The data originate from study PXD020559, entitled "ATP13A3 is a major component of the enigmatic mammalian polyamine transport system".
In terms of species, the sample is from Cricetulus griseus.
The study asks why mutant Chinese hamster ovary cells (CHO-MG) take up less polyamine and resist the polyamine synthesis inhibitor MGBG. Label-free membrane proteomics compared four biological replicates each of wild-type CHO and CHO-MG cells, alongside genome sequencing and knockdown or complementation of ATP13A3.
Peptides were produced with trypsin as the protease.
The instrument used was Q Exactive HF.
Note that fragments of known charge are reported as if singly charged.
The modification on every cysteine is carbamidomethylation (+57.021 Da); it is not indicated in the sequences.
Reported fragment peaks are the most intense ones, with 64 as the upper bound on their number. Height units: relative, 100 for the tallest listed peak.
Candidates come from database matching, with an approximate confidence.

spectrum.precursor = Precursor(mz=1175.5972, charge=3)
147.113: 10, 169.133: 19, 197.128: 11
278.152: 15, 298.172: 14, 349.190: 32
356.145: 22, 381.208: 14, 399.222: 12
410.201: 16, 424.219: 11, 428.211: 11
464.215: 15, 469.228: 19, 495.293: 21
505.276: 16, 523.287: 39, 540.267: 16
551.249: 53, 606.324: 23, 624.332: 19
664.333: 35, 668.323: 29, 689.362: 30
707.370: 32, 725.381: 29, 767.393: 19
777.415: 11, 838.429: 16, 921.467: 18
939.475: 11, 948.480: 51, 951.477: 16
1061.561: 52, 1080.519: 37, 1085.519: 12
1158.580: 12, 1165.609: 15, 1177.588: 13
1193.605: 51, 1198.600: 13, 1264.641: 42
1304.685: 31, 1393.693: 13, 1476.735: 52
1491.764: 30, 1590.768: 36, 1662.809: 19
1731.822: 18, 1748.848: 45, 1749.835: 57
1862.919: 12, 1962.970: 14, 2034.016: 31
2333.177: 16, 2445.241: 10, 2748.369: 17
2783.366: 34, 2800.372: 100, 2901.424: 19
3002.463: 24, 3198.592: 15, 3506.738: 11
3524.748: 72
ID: [Gln->pyro-Glu]-QSKPVTTPEEIAQVATISANGDKDIGNIISDAMK
Certainty: very strong, 99%
Elemental formula: C150H250N40O55S | Theoretical neutral mass: 3523.7716 Da | Cleavages seen: 24 of 33 | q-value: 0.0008 | Measured neutral mass: 3523.770 Da
Peak identities:
mz,ion
2800.372,y27
551.249,y5
1061.561,y10
1476.735,y14
1193.605,b11
948.480,y9
1748.848,y17
1264.641,b12
523.287,b5
1080.519,b10
1590.768,y15
664.333,y6
2783.366,y27-NH3
349.190,y3
707.370,b7-H2O
1304.685,y12
2034.016,y20
1491.764,b14
725.381,b7
668.323,int. PEEIAQ
3002.463,y29
606.324,b6-H2O
356.145,int. PEE
495.293,a5
469.228,int. PEEI
624.332,b6
169.133,int. PV-CO
2901.424,y28
1731.822,y17-NH3
2748.369,b27
505.276,b5-H2O
540.267,int. PEEIA
951.477,b9
1165.609,a11
3198.592,y31
464.215,y4
278.152,y2
1962.970,y19
1158.580,y11-H2O
399.222,int. PVTT
424.219,b4
777.415,y7
197.128,int. PV
2445.241,y24
147.113,y1